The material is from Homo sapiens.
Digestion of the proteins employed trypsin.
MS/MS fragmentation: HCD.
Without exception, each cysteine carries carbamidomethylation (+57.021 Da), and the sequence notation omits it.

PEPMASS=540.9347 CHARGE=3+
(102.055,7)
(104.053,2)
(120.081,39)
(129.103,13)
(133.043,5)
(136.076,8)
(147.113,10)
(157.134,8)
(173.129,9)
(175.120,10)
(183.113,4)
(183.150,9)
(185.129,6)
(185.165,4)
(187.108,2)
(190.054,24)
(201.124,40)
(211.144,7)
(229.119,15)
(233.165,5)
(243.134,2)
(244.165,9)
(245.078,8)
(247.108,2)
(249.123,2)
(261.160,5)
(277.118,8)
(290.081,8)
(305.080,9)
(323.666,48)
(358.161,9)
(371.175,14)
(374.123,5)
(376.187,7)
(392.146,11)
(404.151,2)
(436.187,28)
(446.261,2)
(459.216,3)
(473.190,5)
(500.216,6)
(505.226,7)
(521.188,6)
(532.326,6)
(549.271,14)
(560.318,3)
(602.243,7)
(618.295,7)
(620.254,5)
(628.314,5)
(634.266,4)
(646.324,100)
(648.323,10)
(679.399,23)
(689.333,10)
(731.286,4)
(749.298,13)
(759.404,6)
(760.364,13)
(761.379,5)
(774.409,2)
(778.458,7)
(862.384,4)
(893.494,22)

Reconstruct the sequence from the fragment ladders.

Charge 3+ and m/z 540.9347 put the neutral mass of the precursor at 1619.782 Da.

The y ions, taken from the C-terminus, build up from water plus a proton (19.018):
y1 147.113: +128.095 = K
y3 436.187: +289.074 = a gap, perhaps C(+57.02) + E
y4 549.271: +113.084 = L/I
y5 646.324: +97.053 = P
y6 759.404: +113.080 = L/I
Taking the last y ion from MH+ leaves 861.39 = an open gap

From the N-terminus, the b series, with one proton (1.007) as its origin:
b2 229.119: +228.112 = a gap, perhaps D + L/I, or E + V, or M + P
b3 376.187: +147.068 = F
b4 505.226: +129.039 = E
b5 620.254: +115.028 = D
b6 749.298: +129.044 = E
b7 862.384: +113.086 = L/I

From these steps alone: [228.112]FEDELLPL[289.074]K. Read L as L or I.

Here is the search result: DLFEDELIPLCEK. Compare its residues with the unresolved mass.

DL weighs 228.111, for the gap of 228.112.
C(+57.02)E weighs 289.073, for the gap of 289.074.
Calculated mass 1619.775 Da; observed 1619.782 Da.

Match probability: 99%
Assigned peaks: 102.055 imm(E), 120.081 imm(F), 129.103 y1-H2O, 133.043 imm(C(cam)), 147.113 y1, 183.150 int IP-CO, 201.124 a2, 211.144 int IP, 229.119 b2, 233.165 int LF-CO, 243.134 int EL, 245.078 int ED, 249.123 int FE-CO, 261.160 int LF, 277.118 int FE, 290.081 int CE, 323.666 y5(2+), 358.161 int DEL, 371.175 int PLC, 376.187 b3, 392.146 int FED, 436.187 y3, 500.216 int PLCE, 505.226 b4, 521.188 int FEDE, 549.271 y4, 602.243 b5-H2O, 620.254 b5, 628.314 y5-H2O, 646.324 y5, 731.286 b6-H2O, 749.298 b6, 759.404 y6, 862.384 b7